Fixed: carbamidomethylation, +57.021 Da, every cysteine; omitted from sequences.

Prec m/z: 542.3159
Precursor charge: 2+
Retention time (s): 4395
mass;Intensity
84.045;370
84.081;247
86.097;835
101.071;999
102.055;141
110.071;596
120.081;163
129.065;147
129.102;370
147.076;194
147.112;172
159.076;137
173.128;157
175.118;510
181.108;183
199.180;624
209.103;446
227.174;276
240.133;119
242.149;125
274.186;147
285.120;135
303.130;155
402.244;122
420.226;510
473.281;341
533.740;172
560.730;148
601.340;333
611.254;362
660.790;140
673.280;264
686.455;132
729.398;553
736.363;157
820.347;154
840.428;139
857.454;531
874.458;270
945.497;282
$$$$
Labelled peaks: 175.118 (y1), 274.186 (y2), 402.244 (y3), 473.281 (y4), 601.340 (y5), 729.398 (y6), 857.454 (y7), 227.174 (b2), 840.428 (y7-NH3), 199.180 (a2), 84.045 (imm Q-NH3), 86.097 (imm L/I), 101.071 (imm Q)
Hits:
  LLQQQAQVR - 0.99
Formula: C46H82N16O14
Monoisotopic mass: 1082.6196 Da
Matched intensity: 49%
Bond coverage: 7 of 8
Measured neutral mass: 1082.617 Da

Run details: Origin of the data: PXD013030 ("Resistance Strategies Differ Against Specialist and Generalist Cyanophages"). Conditions of this sample: organism: Synechococcus; treatment: cyanophage infection. Digestion: trypsin. Data were collected with HCD fragmentation on Q Exactive.